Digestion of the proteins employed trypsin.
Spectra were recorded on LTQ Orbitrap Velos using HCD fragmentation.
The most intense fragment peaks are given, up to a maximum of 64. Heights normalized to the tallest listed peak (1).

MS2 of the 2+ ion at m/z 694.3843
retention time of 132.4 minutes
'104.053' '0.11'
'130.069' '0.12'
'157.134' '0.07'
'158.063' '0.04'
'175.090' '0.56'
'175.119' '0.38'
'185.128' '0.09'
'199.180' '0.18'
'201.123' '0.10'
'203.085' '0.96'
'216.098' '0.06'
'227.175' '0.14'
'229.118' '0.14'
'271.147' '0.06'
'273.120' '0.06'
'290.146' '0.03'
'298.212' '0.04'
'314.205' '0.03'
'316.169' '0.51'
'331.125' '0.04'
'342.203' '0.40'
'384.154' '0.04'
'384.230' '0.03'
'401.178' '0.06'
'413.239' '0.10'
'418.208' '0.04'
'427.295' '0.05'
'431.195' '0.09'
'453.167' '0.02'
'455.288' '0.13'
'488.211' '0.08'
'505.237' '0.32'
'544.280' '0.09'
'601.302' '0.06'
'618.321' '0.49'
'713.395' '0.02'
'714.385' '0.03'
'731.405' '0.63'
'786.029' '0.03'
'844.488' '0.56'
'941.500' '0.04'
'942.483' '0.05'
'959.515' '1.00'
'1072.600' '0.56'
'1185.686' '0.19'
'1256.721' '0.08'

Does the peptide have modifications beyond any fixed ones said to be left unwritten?
The answer is no.

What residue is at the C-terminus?
Arginine (R).

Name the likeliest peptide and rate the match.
{"MALLDILLSQDR": 0.99}

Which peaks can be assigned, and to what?
104.053	imm. M
157.134	internal AL-CO
175.090	a2
175.119	y1
185.128	internal AL
199.180	internal LL-CO
201.123	internal LS
203.085	b2
216.098	internal SQ
227.175	internal LL
229.118	internal LD
273.120	y2-NH3
290.146	y2
298.212	internal ALL
314.205	internal LLS
316.169	b3
331.125	internal SQD
342.203	internal LLD
401.178	y3-NH3
413.239	internal ALLD
418.208	y3
427.295	internal ILLS
455.288	internal LLDI
488.211	y4-NH3
505.237	y4
544.280	b5
618.321	y5
713.395	y6-H2O
714.385	y6-NH3
731.405	y6
844.488	y7
941.500	y8-H2O
942.483	y8-NH3
959.515	y8
1072.600	y9
1185.686	y10
1256.721	y11

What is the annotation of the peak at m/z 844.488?
That peak, m/z 844.488, is y7: the last 7 residues (ILLSQDR), charge 1+.

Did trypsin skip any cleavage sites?
The peptide contains none.

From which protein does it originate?
Aspartate carbamoyltransferase (pyrB, A0A558G866), residues 293 to 304.

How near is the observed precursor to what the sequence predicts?
The computed m/z is 694.3843; the error is therefore 0.0 ppm.